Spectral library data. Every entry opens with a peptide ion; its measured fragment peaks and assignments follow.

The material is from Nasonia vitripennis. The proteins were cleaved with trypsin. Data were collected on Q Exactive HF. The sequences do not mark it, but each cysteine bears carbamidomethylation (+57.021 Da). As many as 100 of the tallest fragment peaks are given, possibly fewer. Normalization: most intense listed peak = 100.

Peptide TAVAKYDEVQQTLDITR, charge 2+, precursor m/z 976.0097
136.075 [3] immonium Y
138.054 [6]
144.064 [2]
145.096 [7] a2
147.112 [3]
171.113 [2] int. AV
173.092 [29] b2
175.118 [15] y1
200.139 [38] int. AK
204.086 [3]
226.118 [3]
227.138 [8]
228.134 [2] int. VQ
233.163 [2]
254.150 [2] b3-H2O
272.159 [55] b3
276.165 [9] y2
299.206 [5] int. VAK
302.457 [3]
315.201 [3] a4
325.185 [5] b4-H2O
343.196 [28] b4
389.249 [27] y3
407.191 [2] int. KYD
408.137 [3] int. YDE
441.222 [2]
462.267 [2] int. VAKY
471.291 [11] b5
478.229 [2] int. AKYD
504.275 [15] y4
549.320 [2]
606.355 [2] a6
616.340 [8] b6-H2O
617.356 [7] y5
633.392 [3]
634.355 [22] b6
646.323 [2]
657.848 [2]
706.335 [7]
718.408 [15] y6
726.309 [2]
749.379 [15] b7
804.915 [19] y13++
805.414 [28] y13++ isotope
829.437 [2] y7-NH3
834.384 [8]
840.427 [26] y14++
846.465 [20] y7
847.452 [10]
878.421 [9] b8
889.962 [12] y15++
890.467 [15] y15++ isotope
922.473 [17]
925.976 [2]
945.438 [3]
953.998 [6]
954.483 [3]
956.502 [3]
957.486 [8]
958.473 [12]
966.998 [12] p-H2O++
967.499 [20] p-NH3++
968.483 [9]
1073.596 [26] y9
1075.577 [3]
1105.543 [2] b10
1202.635 [28] y10
1204.624 [3]
1212.637 [2]
1317.658 [66] y11
1480.723 [100] y12
1562.761 [6] b14
1563.744 [2]
1591.760 [2]
1608.817 [22] y13
1679.859 [12] y14
1681.880 [6]
Estimated confidence: 99%

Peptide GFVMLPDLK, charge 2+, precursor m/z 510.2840
72.081 [61] immonium V
74.060 [2]
84.045 [7]
84.081 [14] immonium K-NH3
86.097 [100] immonium L/I
87.055 [5]
88.039 [2] immonium D
101.071 [4]
102.055 [7]
104.053 [4] immonium M
110.071 [10]
112.086 [1]
120.081 [45] immonium F
129.102 [26] y1-H2O
130.065 [11]
130.086 [11] y1-NH3
132.080 [6]
133.042 [2]
136.075 [14]
141.101 [2]
143.117 [4]
147.112 [22] y1
155.080 [4]
155.117 [6]
157.133 [6]
159.076 [3]
159.091 [26]
169.132 [2]
170.059 [16]
171.111 [5]
173.091 [2]
173.128 [9]
175.118 [10]
177.102 [51] a2
183.112 [2]
185.090 [2] int. PD-CO
185.128 [4]
185.164 [24]
187.086 [4] b2-H2O
187.107 [9]
187.143 [4]
197.128 [5]
199.179 [7]
200.141 [5]
201.123 [15]
203.121 [7] int. VM-CO
205.097 [34] b2
213.086 [12] int. PD
213.159 [8]
215.138 [2]
217.135 [4] int. ML-CO
219.149 [2]
227.152 [4]
227.176 [2]
231.116 [7] int. VM
232.127 [2]
233.163 [5]
242.184 [2] y2-H2O
245.129 [5] int. ML
254.150 [2]
255.148 [11]
259.141 [4]
260.196 [27] y2
268.164 [2]
272.138 [2]
272.175 [25]
283.142 [4]
304.165 [12] b3
310.174 [2]
325.187 [2]
326.171 [12] int. LPD
349.148 [5]
363.195 [2]
373.279 [4]
391.231 [4]
402.710 [7]
403.217 [23]
462.230 [2]
472.274 [40] y4
502.280 [5]
548.273 [2]
554.289 [5]
557.294 [4]
567.343 [2] y5-H2O
575.314 [4]
585.359 [18] y5
602.797 [2]
607.382 [4]
619.314 [4]
622.343 [2]
633.293 [2]
707.368 [6]
708.372 [7]
716.398 [27] y6
721.425 [21]
776.377 [2]
804.421 [5]
805.421 [15]
815.467 [11] y7
834.510 [8]
Estimated confidence: 99%

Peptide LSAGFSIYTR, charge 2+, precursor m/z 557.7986
82.490 [1]
84.045 [3]
84.081 [11]
86.097 [100] immonium L/I
87.055 [2]
88.040 [2]
101.071 [3] int. AG-CO
102.055 [3]
104.053 [2]
110.072 [6]
112.087 [1] immonium R-NH3
115.086 [2]
120.081 [28] immonium F
125.107 [3]
128.107 [1]
129.065 [1] int. AG
129.102 [22]
130.065 [1]
130.086 [6]
131.081 [4] int. SA-CO
136.075 [18] immonium Y
141.102 [1]
143.082 [1]
143.117 [1]
147.112 [10]
155.081 [2]
155.118 [9]
159.077 [7] int. SA
171.112 [1]
173.128 [22] a2
175.119 [13] y1
177.102 [1]
183.113 [19] b2-H2O
183.149 [2]
185.128 [1]
185.165 [2]
187.144 [3]
197.128 [4]
199.180 [5]
200.139 [4]
201.123 [24] b2
203.120 [6]
211.107 [2]
214.118 [1]
214.957 [2]
215.139 [5]
216.098 [6] int. SAG
221.127 [3]
226.117 [1]
226.155 [1]
227.176 [2]
228.134 [13]
229.118 [2]
231.114 [2]
233.165 [1]
235.107 [1] int. FS
240.132 [1]
244.091 [1]
244.165 [4] a3
249.122 [2]
254.150 [8] b3-H2O
261.158 [1]
272.170 [1]
276.166 [2] y2
292.130 [1] int. GFS
303.212 [1]
329.182 [1] b4
335.173 [4]
344.194 [1]
345.157 [1]
345.225 [2]
357.250 [2]
363.165 [4] int. SAGF
372.205 [4]
439.229 [9] y3
440.223 [1]
445.278 [1]
448.253 [3]
529.290 [16]
531.306 [2]
533.307 [2]
540.262 [5]
548.772 [1]
552.307 [8] y4
564.749 [1]
598.294 [2]
623.328 [1]
639.345 [30] y5
646.385 [1]
776.459 [5]
786.415 [13] y6
843.434 [30] y7
855.519 [1]
889.542 [4]
914.471 [30] y8
939.441 [2]
983.495 [1] y9-H2O
1001.502 [19] y9
1003.585 [1]
1011.498 [1]
Estimated confidence: 99%

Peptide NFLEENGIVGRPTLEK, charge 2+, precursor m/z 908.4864
129.102 [78] y1-H2O
130.086 [10] y1-NH3
136.075 [25]
138.054 [10]
147.112 [43] y1
159.091 [7]
169.096 [5]
175.118 [26]
199.180 [6]
200.138 [5]
201.122 [7]
204.087 [8]
215.137 [8] int. TL
217.097 [9]
226.154 [7]
228.134 [5]
234.123 [78] a2
242.148 [7]
243.133 [10] int. LE
244.164 [28]
258.143 [10] y2-H2O
260.195 [7]
262.119 [100] b2
276.154 [9] y2
283.141 [6]
285.156 [6] int. NGI
289.158 [5]
358.175 [9] b3-NH3
372.177 [9] int. LEE
375.203 [67] b3
389.237 [6] y3
504.243 [23] b4
587.343 [33] y5
592.342 [10] y11++
702.343 [6]
721.384 [7] y13++
743.441 [8] y6
761.415 [6]
769.416 [8] y14-NH3++
777.927 [32] y14++
800.464 [90] y7
804.347 [21] b7
856.956 [7]
865.406 [23]
875.973 [7]
879.422 [26]
891.442 [33]
892.414 [39]
899.533 [92] y8
899.970 [52] p-NH3++
900.493 [53]
900.956 [10]
921.457 [8]
1012.609 [8] y9
1046.504 [7]
1069.639 [49] y10
1166.612 [18]
1183.683 [67] y11
1184.667 [30]
1212.607 [8] b11-NH3
1213.611 [22]
1229.622 [21] b11
1231.555 [9]
1295.676 [8] y12-NH3
1312.713 [59] y12
1424.725 [9] y13-NH3
1441.760 [64] y13
1443.754 [9]
1554.836 [25] y14
1669.851 [7] b15
Estimated confidence: 99%

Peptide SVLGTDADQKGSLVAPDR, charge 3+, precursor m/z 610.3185
129.102 [24]
130.086 [4]
136.075 [11]
141.102 [2]
143.117 [2] int. LG-CO
147.112 [7]
159.076 [3] int. GT
159.113 [100] a2
166.061 [7]
169.096 [2] b2-H2O
171.112 [5] int. LG
173.127 [2] int. SL-CO
175.119 [19] y1
185.164 [2]
186.124 [1] int. KG
187.107 [47] b2
200.140 [2]
201.123 [2] int. SL
209.138 [2]
215.138 [1]
219.149 [2]
220.107 [5]
226.118 [2]
228.134 [3]
234.144 [4]
237.134 [18]
239.094 [4]
239.149 [2]
240.133 [5]
242.150 [1]
244.091 [2] int. DQ
255.169 [2]
256.092 [2] int. GTD-H2O
274.101 [2] int. GTD
299.060 [4]
300.190 [5] b3
302.508 [2]
317.142 [2]
355.069 [22]
370.171 [4] y3-NH3
381.210 [4]
387.197 [30] y3
397.164 [4]
434.199 [2]
442.154 [2]
458.234 [31] y4
460.165 [3]
471.771 [1] y9++
504.920 [2]
526.793 [4] y10-H2O++
527.286 [7] y10-NH3++
535.799 [5] y10++
542.279 [2]
542.612 [4]
555.238 [4]
557.305 [19] y5
560.284 [12]
570.213 [1]
573.252 [4]
578.292 [1]
579.314 [2]
583.313 [2]
593.311 [5] y11++
601.288 [1]
628.833 [11] y12++
646.292 [2]
661.860 [6]
670.395 [8] y6
683.299 [1]
686.346 [14]
711.391 [4]
716.314 [2]
725.337 [2]
727.862 [2] y14-H2O++
732.384 [2]
736.868 [11] y14++
756.376 [11] y15-H2O++
757.413 [9] y7
765.379 [45] y15++
804.424 [2]
812.918 [11] y16-H2O++
814.441 [39] y8
821.923 [53] y16++
829.404 [2]
877.429 [2]
886.423 [1]
942.535 [12] y9
955.439 [1]
958.491 [4]
973.464 [2]
982.506 [17]
985.489 [1]
993.496 [4]
1053.560 [2] y10-NH3
1054.524 [2] b11-H2O
1070.595 [9] y10
1072.530 [2] b11
1143.572 [2]
1185.612 [8] y11
1256.638 [4]
Estimated confidence: 99%